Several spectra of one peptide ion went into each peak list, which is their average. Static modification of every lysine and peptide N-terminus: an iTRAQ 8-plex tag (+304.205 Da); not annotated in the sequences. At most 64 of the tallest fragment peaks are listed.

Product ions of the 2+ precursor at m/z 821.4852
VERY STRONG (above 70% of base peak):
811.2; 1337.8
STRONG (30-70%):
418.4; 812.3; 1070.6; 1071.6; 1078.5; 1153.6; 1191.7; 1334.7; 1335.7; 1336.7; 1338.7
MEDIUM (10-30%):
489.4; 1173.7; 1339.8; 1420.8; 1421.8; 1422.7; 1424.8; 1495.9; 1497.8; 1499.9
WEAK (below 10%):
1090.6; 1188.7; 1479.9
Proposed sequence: IASGSTQEIK (highly likely)
Formula: C57[13C]14H124N18[15N]2O23 | Calculated mass: 1640.9559 Da | Explained intensity: 22% | Source protein: Heat shock 70 kDa protein 7, chloroplastic (HSP70-7, Q9LTX9) | Position in protein: 647-656 | Residues whose order the peaks leave open: S3-E8
Assigned peaks: 1191.7: b_9, 418.4: b_1, 1153.6: y_8, 1078.5: b_8, 489.4: b_2, 1173.7: b_9-H2O

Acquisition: The sample material stems from Arabidopsis thaliana. Precursors were fragmented using CID. Low-resolution MS/MS; allow 0.5 m/z on fragment masses.